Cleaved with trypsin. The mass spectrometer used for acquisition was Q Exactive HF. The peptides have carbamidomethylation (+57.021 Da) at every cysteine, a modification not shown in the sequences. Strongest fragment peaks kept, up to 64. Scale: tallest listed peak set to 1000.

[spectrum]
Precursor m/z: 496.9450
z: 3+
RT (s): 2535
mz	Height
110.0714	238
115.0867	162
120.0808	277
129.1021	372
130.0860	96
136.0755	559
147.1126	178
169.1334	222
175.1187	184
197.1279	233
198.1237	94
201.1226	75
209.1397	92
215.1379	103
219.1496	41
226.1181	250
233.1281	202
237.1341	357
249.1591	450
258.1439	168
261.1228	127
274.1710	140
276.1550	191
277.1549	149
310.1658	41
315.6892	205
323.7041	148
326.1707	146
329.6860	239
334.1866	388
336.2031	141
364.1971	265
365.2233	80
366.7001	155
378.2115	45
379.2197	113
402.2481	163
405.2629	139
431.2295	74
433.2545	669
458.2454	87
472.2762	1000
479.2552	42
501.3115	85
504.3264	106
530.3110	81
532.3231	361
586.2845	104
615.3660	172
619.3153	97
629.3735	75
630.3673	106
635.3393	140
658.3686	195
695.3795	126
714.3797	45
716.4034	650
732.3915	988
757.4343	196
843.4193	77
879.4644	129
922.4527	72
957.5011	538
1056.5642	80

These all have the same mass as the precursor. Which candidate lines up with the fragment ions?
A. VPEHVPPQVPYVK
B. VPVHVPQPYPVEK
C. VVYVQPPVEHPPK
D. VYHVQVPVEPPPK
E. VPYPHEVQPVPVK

Choice B (VPVHVPQPYPVEK). Ion matches (b and y): 4 for A, 16 for B, 2 for C, 2 for D and 3 for E.

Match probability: 0.99
Ions assigned:
147.1126 y1
276.1550 y2
472.2762 y4
635.3393 y5
732.3915 y6
366.7001 y6 2+
957.5011 y8
479.2552 y8 2+
1056.5642 y9
695.3795 y12 2+
197.1279 b2
433.2545 b4
532.3231 b5
629.3735 b6
757.4343 b7
379.2197 b7 2+
129.1021 y1-H2O
130.0860 y1-NH3
258.1439 y2-H2O
714.3797 y6-H2O
843.4193 y7-NH3
169.1334 a2
405.2629 a4
504.3264 a5
198.1237 internal PQ-CO
209.1397 internal VH-CO
226.1181 internal PQ
233.1281 internal PY-CO
237.1341 internal VH
261.1228 internal PY
326.1707 internal PVE
334.1866 internal PVH
336.2031 internal VHV
530.3110 internal PVHVP
586.2845 internal PYPVE
658.3686 internal PVHVPQ
110.0714 imm H
136.0755 imm Y